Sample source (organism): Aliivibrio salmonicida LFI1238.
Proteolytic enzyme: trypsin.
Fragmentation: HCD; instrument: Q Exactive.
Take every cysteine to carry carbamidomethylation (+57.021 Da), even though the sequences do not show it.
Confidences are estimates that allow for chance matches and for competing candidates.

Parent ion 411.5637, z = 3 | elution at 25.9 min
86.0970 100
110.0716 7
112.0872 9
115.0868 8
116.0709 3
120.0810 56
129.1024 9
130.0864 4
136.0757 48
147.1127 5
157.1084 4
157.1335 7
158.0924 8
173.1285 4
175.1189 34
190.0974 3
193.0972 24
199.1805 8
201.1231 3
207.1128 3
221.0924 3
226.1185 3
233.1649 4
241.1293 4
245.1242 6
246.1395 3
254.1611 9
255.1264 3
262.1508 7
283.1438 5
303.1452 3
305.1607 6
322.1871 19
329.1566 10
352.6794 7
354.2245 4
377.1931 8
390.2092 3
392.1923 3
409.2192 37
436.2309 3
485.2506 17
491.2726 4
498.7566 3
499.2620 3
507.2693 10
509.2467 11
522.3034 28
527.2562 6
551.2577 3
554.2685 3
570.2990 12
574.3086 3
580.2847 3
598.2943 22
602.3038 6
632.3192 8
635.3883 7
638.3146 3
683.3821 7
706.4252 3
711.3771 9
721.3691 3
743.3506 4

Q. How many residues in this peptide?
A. A total of 11 residues.

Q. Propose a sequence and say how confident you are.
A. RDGPTALIFSR, near certain

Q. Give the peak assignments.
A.
L/I immonium 86.10
F immonium 120.08
y3 409.22
y1 175.12
y4 522.30
b6 598.29
a6 570.30
b5-18 509.25
b3 329.16
R-17 immonium 112.09
b7 711.38
y1-17 158.09
a7 683.38
y5 635.39
y2 262.15
b5 527.26
y2-17 245.12
y1-18 157.11
y3-17 392.19
y6 706.43
b5-18(2+) 255.13
b6-18 580.28
a5 499.26
Likely also present: GYRPQFYFR, charge 3, m/z 411.88; its peaks: b2 221.09, y2 322.19, b3 377.19, y3 485.25, b5 602.30, y4 632.32